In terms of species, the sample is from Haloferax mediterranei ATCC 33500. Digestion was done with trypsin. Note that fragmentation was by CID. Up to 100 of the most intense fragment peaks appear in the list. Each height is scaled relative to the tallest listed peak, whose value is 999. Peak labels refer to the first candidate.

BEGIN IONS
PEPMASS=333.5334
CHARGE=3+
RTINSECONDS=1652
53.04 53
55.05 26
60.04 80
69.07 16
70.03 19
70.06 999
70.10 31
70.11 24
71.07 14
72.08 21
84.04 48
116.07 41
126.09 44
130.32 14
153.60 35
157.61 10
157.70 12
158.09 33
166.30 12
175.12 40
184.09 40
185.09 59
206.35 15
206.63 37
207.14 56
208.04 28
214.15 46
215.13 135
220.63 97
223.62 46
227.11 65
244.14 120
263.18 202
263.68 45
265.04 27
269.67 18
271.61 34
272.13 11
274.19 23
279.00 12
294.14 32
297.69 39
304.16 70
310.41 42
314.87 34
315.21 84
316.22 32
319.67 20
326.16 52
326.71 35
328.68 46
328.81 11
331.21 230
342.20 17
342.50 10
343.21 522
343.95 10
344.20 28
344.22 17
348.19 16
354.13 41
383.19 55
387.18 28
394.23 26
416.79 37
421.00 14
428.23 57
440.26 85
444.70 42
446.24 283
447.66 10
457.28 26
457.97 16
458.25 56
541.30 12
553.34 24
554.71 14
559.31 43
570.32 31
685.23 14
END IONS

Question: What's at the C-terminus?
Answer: It is arginine (R).

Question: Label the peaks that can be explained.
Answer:
175.12 → y_1
331.21 → y_3
446.24 → y_4
223.62 → y_4++
559.31 → y_5
244.14 → b_2
343.21 → b_3
440.26 → b_4
220.63 → b_4++
553.34 → b_5
158.09 → y_1-NH3
428.23 → y_4-H2O
227.11 → b_2-NH3
315.21 → a_3
383.19 → internal PIDG
70.06 → imm P
72.08 → imm V

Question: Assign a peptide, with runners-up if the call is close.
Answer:
* SRVPIDGVR (probable)

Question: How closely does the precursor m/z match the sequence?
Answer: theoretical_mz=333.5296; error=+11.5 ppm.

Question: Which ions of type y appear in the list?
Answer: y1, y3, y4 and y5.